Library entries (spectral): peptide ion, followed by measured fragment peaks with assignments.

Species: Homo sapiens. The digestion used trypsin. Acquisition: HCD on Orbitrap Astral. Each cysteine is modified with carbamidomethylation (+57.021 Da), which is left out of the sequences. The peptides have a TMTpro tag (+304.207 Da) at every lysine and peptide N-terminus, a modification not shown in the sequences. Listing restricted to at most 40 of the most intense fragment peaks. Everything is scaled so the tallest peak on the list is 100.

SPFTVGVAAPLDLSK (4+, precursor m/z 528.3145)
110.07[9]
171.11[11] [int VA]
183.15[24] [int PL-28]
201.12[9] [int TV]
211.14[20] [int PL]
228.13[11] [int GVA]
299.17[12] [int GVAA]
326.17[38] [int PLD]
360.21[14]
369.21[18]
392.24[47] [b1]
397.21[11] [int APLD]
409.74[25]
438.25[18]
447.26[9]
451.32[53] [y1]
487.78[11]
496.79[16]
523.56[10]
538.35[100] [y2]
636.37[32] [b3]
651.43[19] [y3]
693.40[14]
693.71[9]
719.41[24] [b4-18]
730.57[19]
737.41[27] [b4]
766.46[21] [y4]
791.38[10]
791.93[10]
811.63[17]
817.69[37]
835.69[10]
887.47[9]
893.50[15] [b6]
908.82[13]
941.68[11]
976.60[14] [y6]
1034.50[10]
1078.55[9]
Confidence: 0.99

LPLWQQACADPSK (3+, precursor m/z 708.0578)
110.07[8]
120.08[24]
136.08[8]
159.09[55] [immonium W]
185.09[9] [int PS]
187.09[15]
204.11[9]
216.10[8]
230.17[12]
240.10[10]
257.12[8] [int QQ]
298.12[10]
305.21[15] [intact tag]
315.14[15] [int WQ]
318.21[15] [y3^2]
323.23[13]
347.10[9] [int CAD]
360.13[7] [int QAC]
404.28[14]
418.30[65] [b1]
451.32[40] [y1]
467.75[8]
493.30[8]
517.37[14]
538.35[25] [y2]
600.44[7] [a3]
606.38[10]
617.39[7] [y3-18]
628.43[85] [b3]
634.40[10]
635.40[100] [y3]
656.28[7]
750.43[15] [y4]
786.52[16] [a4]
814.51[41] [b4]
831.53[8]
942.57[11] [b5]
973.13[7]
981.49[8] [y6]
1105.02[9]
Confidence: 0.99

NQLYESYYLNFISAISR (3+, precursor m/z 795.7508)
119.05[10]
136.07[100] [immonium Y]
157.13[9]
175.12[12] [y1]
185.10[8]
228.13[9] [int LN]
262.12[15]
262.15[15] [y2]
300.16[9]
362.13[11]
375.24[14] [y3]
451.32[14]
489.79[9]
498.23[8]
520.30[8]
533.30[15] [y5]
547.31[17] [b2]
593.30[12]
633.41[11]
646.39[10] [y6]
660.40[32] [b3]
661.40[40]
735.32[9]
739.40[9]
793.46[10] [y7]
823.47[18] [b4]
844.46[9]
850.94[9]
862.52[11]
908.49[20]
921.45[9]
953.52[10]
962.00[9]
1020.58[8] [y9]
1021.54[11] [b6-18]
1021.58[11]
1069.60[8]
1106.23[25]
1184.64[10]
1400.57[12]
Confidence: 0.99

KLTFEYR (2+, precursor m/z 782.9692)
136.07[6] [immonium Y]
175.12[41] [y1]
230.17[28]
233.18[13]
305.21[16] [intact tag]
323.22[18]
338.18[67] [y2]
392.24[7]
463.28[9]
467.23[7] [y3]
489.24[7]
614.38[6] [b5^2]
737.52[7] [b1]
740.39[7]
761.41[7]
774.46[15] [parent-17^2]
828.42[8] [y6]
853.48[8]
958.99[9]
997.56[6]
1053.04[6]
1063.55[9]
1065.07[6]
1082.58[6]
1227.75[18] [b5]
1228.70[6]
1335.77[18]
1366.80[7]
1385.79[7]
1386.78[33]
1390.81[9] [b6]
1392.79[18]
1402.80[58]
1403.80[100]
1406.82[41]
1407.81[55]
1408.80[55]
1409.82[72]
1434.82[6]
1435.83[8]
Confidence: 0.95